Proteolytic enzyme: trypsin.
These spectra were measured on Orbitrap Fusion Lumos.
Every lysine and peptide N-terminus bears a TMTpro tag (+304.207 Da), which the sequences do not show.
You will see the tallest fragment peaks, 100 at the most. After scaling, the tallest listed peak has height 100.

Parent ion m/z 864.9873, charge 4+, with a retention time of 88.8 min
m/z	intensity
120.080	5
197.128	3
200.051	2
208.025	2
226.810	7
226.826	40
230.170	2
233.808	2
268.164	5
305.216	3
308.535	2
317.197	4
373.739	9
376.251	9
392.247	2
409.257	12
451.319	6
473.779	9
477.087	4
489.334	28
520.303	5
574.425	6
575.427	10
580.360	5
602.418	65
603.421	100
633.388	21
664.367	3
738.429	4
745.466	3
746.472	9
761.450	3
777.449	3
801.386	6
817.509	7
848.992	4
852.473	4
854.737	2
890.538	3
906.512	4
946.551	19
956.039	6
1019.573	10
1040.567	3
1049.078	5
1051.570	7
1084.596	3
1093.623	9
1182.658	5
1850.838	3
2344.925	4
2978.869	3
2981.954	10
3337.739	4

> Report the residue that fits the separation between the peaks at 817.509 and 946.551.
The two peaks differ by 129.042; this matches glutamate (E), residue mass 129.043.

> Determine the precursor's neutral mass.
3455.920 Da, where the mass equals 4 times (m/z − 1.00728).

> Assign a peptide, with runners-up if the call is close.
1. TNILAEFPVAWVDKNVQANGTEK: 99%

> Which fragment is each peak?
{"120.080": "immonium F", "268.164": "int(PVA)", "305.216": "cleaved tag", "451.319": "y1+", "520.303": "b2+", "580.360": "y2+", "633.388": "b3+", "738.429": "y4+", "746.472": "b4+", "761.450": "int(VDKN)", "817.509": "b5+", "848.992": "y10++", "852.473": "y5+", "906.512": "y11++", "946.551": "b6+", "956.039": "y12++", "1040.567": "y13-NH3++", "1049.078": "y13++", "1051.570": "y7+", "1084.596": "y14++", "1093.623": "b7+", "1182.658": "y16++"}